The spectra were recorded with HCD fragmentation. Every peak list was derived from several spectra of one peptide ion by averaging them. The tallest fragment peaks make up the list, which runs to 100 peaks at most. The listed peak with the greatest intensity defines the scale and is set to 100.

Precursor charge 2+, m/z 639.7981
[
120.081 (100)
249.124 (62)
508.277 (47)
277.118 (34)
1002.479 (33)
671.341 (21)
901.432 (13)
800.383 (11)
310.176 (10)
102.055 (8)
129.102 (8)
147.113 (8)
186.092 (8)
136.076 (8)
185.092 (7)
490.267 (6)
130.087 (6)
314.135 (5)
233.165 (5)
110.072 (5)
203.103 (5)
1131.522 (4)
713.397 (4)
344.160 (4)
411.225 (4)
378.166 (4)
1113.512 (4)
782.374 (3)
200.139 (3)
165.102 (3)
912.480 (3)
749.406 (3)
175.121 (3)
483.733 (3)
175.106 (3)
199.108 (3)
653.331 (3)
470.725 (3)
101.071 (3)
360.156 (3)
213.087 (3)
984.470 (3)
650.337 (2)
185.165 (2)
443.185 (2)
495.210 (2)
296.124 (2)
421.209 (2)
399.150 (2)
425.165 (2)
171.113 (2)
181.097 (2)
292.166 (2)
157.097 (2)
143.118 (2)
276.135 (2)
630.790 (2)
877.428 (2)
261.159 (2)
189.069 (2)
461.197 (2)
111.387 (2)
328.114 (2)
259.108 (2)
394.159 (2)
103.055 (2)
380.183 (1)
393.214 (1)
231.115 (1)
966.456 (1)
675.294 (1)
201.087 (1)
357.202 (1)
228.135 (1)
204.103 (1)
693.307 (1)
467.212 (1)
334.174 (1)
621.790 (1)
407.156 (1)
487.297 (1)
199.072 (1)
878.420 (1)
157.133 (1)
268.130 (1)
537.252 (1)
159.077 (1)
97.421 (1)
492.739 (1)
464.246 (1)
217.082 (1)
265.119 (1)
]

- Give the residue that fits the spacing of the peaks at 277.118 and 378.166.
  Difference 101.048, in line with threonine (T) (residue mass 101.048).

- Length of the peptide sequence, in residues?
  10 residues.

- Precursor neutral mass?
  1277.582 Da, from (m/z − 1.00728) × 2.

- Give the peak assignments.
  y1+ +K = 147.113 | y2+ +Y = 310.176 | y3+ +T = 411.225 | y4+ +P = 508.277 | y5+ +Y = 671.341 | y6+ +E = 800.383 | y7+ +T = 901.432 | y8+ +T = 1002.479 | y9+ +Q(+0.98) = 1131.522 | b2+ +FQ(+0.98) = 277.118 | b3+ +T = 378.166 | y1-H2O+ = 129.102 | y1-NH3+ = 130.087 | y2-H2O+ = 292.166 | y3-H2O+ = 393.214 | y4-H2O+ = 490.267 | y5-H2O+ = 653.331 | y6-H2O+ = 782.374 | y8-H2O+ = 984.470 | y8-H2O++ = 492.739 | y9-H2O+ = 1113.512 | b2-H2O+ = 259.108 | b3-H2O+ = 360.156 | a2+ = 249.124 | parent-H2O++ = 630.790 | internal-PT-CO = 171.113 | internal-TT-CO = 175.106 | internal-PT-H2O = 181.097 | internal-TT-H2O = 185.092 | internal-PT = 199.108 | internal-TT = 203.103 | internal-TY = 265.119 | internal-TEY = 394.159 | internal-TTEY = 495.210 | immonium E = 102.055 | immonium F = 120.081 | immonium Y = 136.076 | internal-TT 13C = 204.103

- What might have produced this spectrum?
  FQ(+0.98)TTEYPTYK
Match probability: 99%